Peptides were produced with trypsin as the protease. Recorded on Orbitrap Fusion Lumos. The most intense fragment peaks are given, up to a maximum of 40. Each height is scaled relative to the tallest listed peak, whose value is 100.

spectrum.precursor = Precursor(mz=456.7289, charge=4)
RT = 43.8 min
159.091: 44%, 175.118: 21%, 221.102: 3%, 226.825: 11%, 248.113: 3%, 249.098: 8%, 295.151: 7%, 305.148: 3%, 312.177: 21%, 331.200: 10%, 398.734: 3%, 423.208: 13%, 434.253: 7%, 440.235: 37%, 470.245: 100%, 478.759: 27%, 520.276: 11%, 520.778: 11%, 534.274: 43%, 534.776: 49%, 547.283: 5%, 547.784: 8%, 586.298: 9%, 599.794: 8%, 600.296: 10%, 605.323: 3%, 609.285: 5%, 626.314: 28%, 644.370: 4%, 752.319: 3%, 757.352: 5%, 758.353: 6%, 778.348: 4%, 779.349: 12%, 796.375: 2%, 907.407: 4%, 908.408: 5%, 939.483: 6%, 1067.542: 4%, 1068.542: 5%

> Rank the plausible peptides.
1. [TMTpro]-RAEYDQMWQHR (very strong)

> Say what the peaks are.
  470.245 b5 2+
  534.776 b6 2+ isotope
  159.091 imm W
  534.274 b6 2+
  440.235 y3
  626.314 y4
  312.177 y2
  175.118 y1
  423.208 y3-NH3
  331.200 b3 2+
  600.296 b7 2+ isotope
  599.794 b7 2+
  295.151 y2-NH3
  939.483 b5
  757.352 y5
  1068.542 b6 isotope
  609.285 y4-NH3
  1067.542 b6
  644.370 b3-NH3
  305.148 y4-NH3 2+

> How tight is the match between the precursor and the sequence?
theoretical_mz=456.7287; error=+0.4 ppm.